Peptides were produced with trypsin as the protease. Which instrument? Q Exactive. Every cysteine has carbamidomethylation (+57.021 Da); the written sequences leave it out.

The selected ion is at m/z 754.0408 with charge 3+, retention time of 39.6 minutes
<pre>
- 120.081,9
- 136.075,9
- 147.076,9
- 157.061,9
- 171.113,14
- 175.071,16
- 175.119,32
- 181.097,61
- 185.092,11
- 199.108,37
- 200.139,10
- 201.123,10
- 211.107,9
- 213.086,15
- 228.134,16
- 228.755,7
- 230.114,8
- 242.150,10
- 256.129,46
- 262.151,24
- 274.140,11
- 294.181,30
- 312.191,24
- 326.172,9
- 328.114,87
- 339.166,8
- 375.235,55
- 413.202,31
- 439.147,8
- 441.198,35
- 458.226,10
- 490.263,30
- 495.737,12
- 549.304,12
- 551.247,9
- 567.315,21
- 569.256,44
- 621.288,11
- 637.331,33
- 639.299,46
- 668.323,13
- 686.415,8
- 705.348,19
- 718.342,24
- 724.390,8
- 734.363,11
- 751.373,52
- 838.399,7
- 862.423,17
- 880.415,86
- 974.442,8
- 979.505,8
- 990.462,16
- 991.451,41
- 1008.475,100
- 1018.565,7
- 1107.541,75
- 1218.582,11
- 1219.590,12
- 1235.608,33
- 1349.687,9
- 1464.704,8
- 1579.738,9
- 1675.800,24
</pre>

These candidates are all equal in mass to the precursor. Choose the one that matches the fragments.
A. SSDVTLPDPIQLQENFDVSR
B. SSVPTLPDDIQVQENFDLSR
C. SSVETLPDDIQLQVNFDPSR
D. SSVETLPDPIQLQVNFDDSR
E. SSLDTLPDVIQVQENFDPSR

B, i.e. SSVPTLPDDIQVQENFDLSR. Ion types: b and y; matched: 5 for A, 14 for B, 5 for C, 4 for D and 5 for E.

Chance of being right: 99%
Peak labels: Imm-F at 120.081; a2 at 147.076; b2-H2O at 157.061; internal PT-CO at 171.113; b2 at 175.071; y1 at 175.119; internal PT-H2O at 181.097; internal PD-CO at 185.092; internal PT at 199.108; internal QV-CO at 200.139; internal LS at 201.123; internal PD at 213.086; internal QV at 228.134; internal IQ at 242.150; b3-H2O at 256.129; y2 at 262.151; b3 at 274.140; internal PTL-H2O at 294.181; internal PTL at 312.191; internal LPD at 326.172; internal PDD at 328.114; y3 at 375.235; internal LPDD at 441.198; y4 at 490.263; y8-H2O++ at 495.737; b6-H2O at 567.315; internal PDDIQ at 569.256; y5 at 637.331; internal PTLPDD at 639.299; internal PDDIQV at 668.323; y6 at 751.373; y14++ at 838.399; y7 at 880.415; y8-H2O at 990.462; y8-NH3 at 991.451; y8 at 1008.475; y9 at 1107.541; y10-NH3 at 1218.582; y10-NH3 13C at 1219.590; y10 at 1235.608; y14 at 1675.800